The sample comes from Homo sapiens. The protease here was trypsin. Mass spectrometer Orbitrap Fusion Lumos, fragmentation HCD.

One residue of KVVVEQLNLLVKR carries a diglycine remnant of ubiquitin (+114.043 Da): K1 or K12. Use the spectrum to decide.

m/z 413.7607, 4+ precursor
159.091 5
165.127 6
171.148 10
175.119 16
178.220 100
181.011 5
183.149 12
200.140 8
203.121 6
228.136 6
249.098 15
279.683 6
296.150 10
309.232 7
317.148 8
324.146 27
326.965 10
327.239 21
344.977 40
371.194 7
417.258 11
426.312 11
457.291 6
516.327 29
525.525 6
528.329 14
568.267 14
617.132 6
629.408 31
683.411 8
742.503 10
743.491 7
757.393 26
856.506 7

On the basis of b3+ at 327.239, y3+ at 516.327 and y4+ at 629.408, the site that fits is K12, not K1. KVVVEQLNLLVK(gg)R, with K12 as the site.

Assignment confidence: 99%
Assignments:
175.119	y1+
309.232	b3-H2O+
327.239	b3+
371.194	internal EQL
417.258	y2+
426.312	b4+
516.327	y3+
629.408	y4+
683.411	b6+
742.503	y5+
Likely also present: HWPFMVVNDAGRPK/4 at m/z 414.21, with b2+ 324.146, y4+ 457.291, y5+ 528.329, b4+ 568.267, y7+ 757.393